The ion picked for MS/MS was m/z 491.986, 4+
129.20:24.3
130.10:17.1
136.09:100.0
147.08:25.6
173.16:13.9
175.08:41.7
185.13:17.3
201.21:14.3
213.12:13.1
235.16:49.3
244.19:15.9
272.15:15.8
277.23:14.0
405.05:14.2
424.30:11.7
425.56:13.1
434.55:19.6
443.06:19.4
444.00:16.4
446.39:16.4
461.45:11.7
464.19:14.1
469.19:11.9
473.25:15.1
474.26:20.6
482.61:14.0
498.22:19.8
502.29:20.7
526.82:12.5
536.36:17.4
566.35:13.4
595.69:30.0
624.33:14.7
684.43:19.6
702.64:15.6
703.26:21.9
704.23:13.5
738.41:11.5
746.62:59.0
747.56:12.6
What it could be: {"YVLSSQHRPDIS[Phospho]PTER": "very high, 98%"}
Formula: C81H130N25O30P
Cleavages seen: 3 of 15
Species: Mus musculus
Peak annotations:
136.09 → immonium Y
175.08 → y1
235.16 → a2
405.05 → y3
502.29 → y4
684.43 → y6-H3PO4
746.62 → y13-H3PO4²⁺

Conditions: Source organism: Mus musculus. Analysis was carried out on Orbitrap Fusion Lumos. Low-resolution MS/MS; allow 0.5 m/z on fragment masses.